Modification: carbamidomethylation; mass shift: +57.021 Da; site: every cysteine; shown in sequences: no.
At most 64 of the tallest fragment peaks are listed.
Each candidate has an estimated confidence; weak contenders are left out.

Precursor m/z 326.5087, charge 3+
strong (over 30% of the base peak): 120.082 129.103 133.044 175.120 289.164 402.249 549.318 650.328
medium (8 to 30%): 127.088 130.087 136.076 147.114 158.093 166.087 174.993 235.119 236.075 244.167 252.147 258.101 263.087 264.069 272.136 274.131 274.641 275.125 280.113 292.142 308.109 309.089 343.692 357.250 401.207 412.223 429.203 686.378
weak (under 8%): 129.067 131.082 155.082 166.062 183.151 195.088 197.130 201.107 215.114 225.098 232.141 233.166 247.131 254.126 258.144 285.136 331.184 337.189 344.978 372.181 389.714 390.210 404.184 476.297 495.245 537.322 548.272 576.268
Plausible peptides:
1. GPHHFLGGR	99%
Modifications: none
Monoisotopic mass: 976.4991 Da
Backbone bonds with an ion: 7 of 8
Neutral mass: 976.504 Da
Identified fragments:
120.082  imm F
127.088  a2
155.082  b2
158.093  y1-NH3
175.120  y1
215.114  y2-NH3
232.141  y2
235.119  internal PH
247.131  internal HH-CO
272.136  y3-NH3
274.131  b3-H2O
275.125  internal HH
285.136  internal HF
289.164  y3
292.142  b3
343.692  y6²⁺
372.181  internal PHH
401.207  a4
402.249  y4
412.223  y7²⁺
429.203  b4
549.318  y5
576.268  b5
686.378  y6

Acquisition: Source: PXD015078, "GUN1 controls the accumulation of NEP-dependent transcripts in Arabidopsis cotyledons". Organism: Arabidopsis thaliana. Digestion enzyme: trypsin. The spectra were recorded on Q Exactive.